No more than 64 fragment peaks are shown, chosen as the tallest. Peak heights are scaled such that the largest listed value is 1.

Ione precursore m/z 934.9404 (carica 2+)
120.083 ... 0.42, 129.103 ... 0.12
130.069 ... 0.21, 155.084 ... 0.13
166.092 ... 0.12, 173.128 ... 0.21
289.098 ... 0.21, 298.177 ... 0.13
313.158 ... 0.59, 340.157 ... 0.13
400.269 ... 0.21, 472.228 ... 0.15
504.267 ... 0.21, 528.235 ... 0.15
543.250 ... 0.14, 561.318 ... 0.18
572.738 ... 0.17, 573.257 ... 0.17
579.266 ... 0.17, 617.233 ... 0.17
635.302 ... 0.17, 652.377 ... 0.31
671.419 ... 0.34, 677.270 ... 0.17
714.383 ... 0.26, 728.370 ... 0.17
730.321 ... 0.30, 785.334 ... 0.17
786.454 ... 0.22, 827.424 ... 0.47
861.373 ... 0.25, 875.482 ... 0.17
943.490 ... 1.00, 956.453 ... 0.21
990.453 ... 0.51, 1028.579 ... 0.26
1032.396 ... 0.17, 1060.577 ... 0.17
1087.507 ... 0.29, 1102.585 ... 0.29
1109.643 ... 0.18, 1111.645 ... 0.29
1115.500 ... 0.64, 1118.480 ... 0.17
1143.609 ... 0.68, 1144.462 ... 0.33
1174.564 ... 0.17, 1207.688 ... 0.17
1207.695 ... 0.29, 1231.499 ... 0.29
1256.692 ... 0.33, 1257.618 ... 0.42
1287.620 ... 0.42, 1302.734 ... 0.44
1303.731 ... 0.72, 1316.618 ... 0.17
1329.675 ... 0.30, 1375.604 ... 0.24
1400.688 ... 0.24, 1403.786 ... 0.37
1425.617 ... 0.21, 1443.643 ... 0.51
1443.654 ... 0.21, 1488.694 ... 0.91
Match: VISPDDTVEQC[Carbamidomethyl]QAIFF (probable)
PTMs: carbamidomethylation on C11
Calculated mass: 1867.8662 Da
Mass error: +0.0 ppm
Cleavages seen: 4 of 15
Protein match: Phosphomannomutase (E6C27_scaffold17G001050, A0A5A7VCS0)
Location: 243-258
Organism: Cucumis melo
Fragment ions: {"313.158": "y2", "1443.643": "b13", "827.424": "b8", "120.083": "Imm-F", "956.453": "b9", "1425.617": "b13-H2O"}

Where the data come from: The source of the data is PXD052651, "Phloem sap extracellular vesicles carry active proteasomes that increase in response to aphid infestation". The origin of the sample is Cucumis melo var. momordica. Recorded for this sample: material: phloem sap extracellular vesicles. Digestion was done with trypsin. Instrument for these spectra: TripleTOF 5600.